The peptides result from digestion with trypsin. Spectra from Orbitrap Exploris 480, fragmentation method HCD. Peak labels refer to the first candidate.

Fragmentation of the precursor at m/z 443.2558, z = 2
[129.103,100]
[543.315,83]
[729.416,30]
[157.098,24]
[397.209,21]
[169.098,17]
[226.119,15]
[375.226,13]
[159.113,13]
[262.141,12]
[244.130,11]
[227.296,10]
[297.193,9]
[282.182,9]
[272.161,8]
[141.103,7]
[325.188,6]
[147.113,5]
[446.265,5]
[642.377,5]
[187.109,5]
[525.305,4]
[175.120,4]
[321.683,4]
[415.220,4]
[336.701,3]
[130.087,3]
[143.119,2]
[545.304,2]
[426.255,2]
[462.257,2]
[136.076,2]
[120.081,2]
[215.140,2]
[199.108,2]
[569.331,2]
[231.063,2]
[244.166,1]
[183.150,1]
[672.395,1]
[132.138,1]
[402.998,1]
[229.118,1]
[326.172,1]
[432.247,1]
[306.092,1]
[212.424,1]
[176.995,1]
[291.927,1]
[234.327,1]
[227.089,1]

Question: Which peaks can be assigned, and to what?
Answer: 147.113: y1 | 262.141: y2 | 375.226: y3 | 446.265: y4 | 543.315: y5 | 272.161: y5++ | 729.416: y7 | 157.098: b2 | 244.130: b3 | 130.087: y1-NH3 | 525.305: y5-H2O | 226.119: b3-H2O | 325.188: b4-H2O | 129.103: a2 | 141.103: PA-CO internal | 159.113: VS-CO internal | 169.098: PA internal | 187.109: VS internal | 229.118: LD internal | 282.182: PAL internal | 397.209: PALD internal

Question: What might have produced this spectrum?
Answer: GVSVPALDK, probability 99%

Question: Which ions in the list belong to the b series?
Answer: b2 and b3.

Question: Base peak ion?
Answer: Ion: a2. m/z: 129.103. Corresponds to the first 2 residues (GV), charge 1+, minus CO.

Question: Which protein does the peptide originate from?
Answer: V-type proton ATPase catalytic subunit A (VHA-A, O23654), residues 124 to 132.